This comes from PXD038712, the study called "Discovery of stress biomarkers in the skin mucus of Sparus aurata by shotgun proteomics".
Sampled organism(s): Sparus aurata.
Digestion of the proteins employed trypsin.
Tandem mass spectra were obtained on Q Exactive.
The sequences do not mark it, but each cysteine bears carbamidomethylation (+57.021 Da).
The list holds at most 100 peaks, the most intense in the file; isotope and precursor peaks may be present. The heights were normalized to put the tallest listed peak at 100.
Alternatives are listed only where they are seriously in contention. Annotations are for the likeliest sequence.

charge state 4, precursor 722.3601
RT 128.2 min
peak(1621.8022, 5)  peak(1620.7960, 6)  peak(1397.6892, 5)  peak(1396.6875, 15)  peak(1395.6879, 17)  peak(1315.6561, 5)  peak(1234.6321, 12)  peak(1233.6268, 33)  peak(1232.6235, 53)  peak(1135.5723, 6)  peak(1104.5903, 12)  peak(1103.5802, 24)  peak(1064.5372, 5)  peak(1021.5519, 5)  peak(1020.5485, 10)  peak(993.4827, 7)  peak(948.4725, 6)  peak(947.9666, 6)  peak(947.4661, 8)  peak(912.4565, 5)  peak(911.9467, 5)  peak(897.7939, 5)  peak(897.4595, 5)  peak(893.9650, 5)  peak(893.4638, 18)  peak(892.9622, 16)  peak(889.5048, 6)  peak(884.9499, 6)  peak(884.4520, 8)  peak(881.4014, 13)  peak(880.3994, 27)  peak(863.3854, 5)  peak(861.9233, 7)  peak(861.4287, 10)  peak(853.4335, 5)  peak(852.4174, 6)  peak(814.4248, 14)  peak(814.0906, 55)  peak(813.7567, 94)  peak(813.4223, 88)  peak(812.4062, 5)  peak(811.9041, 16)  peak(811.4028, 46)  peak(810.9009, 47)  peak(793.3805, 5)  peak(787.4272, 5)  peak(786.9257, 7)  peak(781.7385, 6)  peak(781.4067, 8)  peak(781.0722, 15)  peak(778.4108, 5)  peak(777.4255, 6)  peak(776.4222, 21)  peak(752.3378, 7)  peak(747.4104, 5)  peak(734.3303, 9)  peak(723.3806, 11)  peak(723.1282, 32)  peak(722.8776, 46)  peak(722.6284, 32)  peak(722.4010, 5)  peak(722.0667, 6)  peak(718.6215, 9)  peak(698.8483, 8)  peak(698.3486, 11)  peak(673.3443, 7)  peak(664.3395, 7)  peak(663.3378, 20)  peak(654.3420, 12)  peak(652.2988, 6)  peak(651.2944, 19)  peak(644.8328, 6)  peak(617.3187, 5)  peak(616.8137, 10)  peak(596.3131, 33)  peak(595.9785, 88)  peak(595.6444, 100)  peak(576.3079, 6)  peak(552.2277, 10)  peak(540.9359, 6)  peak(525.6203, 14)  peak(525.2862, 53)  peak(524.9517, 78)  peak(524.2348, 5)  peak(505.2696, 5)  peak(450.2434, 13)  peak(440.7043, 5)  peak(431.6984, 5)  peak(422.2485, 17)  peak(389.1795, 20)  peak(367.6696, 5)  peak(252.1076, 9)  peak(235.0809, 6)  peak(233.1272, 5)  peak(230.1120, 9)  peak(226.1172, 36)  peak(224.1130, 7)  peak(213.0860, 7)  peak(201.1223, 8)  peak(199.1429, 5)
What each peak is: 367.6696 [b7-H2O^2+] | 389.1795 [internal-PQY] | 431.6984 [b8-H2O^2+] | 440.7043 [b8^2+] | 505.2696 [y4] | 524.2348 [a5] | 540.9359 [y14^3+] | 552.2277 [b5] | 576.3079 [y5] | 616.8137 [y11^2+] | 617.3187 [y11^2+ isotope] | 651.2944 [b6] | 652.2988 [b6 isotope] | 663.3378 [y6] | 664.3395 [y6 isotope] | 698.3486 [y12^2+] | 698.8483 [y12^2+ isotope] | 734.3303 [b7-H2O] | 752.3378 [b7] | 776.4222 [y7] | 777.4255 [y7 isotope] | 810.9009 [y14^2+] | 811.4028 [y14^2+ isotope] | 811.9041 [y14^2+ 2nd isotope] | 812.4062 [y14^2+ 3rd isotope] | 852.4174 [y15-H2O^2+] | 861.4287 [y15^2+] | 861.9233 [y15^2+ isotope] | 880.3994 [b8] | 881.4014 [b8 isotope] | 889.5048 [y8] | 911.9467 [y16^2+] | 912.4565 [y16^2+ isotope] | 947.4661 [y17^2+] | 947.9666 [y17^2+ isotope] | 948.4725 [y17^2+ 2nd isotope] | 993.4827 [b9] | 1020.5485 [y9] | 1021.5519 [y9 isotope] | 1135.5723 [y10] | 1232.6235 [y11] | 1233.6268 [y11 isotope] | 1234.6321 [y11 2nd isotope] | 1395.6879 [y12] | 1396.6875 [y12 isotope] | 1397.6892 [y12 2nd isotope] | 1620.7960 [y14] | 1621.8022 [y14 isotope]
Putative peptide: GHNGWVTQIATTPQYPDMILSASRDK
Assignment confidence: 99%
Modifications: none; Molecular formula: C126H196N36O40S; Calculated mass: 2885.4130 Da; Observed mass: 2885.411 Da; Order not shown by the fragments: G1-W5, P13-Q14, S23-K26
Probable second peptide in the scan: VVNHPSLIQDPDVREFLEREELPR (4+, m/z 722.63): 199.1429 [b2] | 450.2434 [b4] | 747.4104 [b7] | 1103.5802 [b10] | 1315.6561 [b12]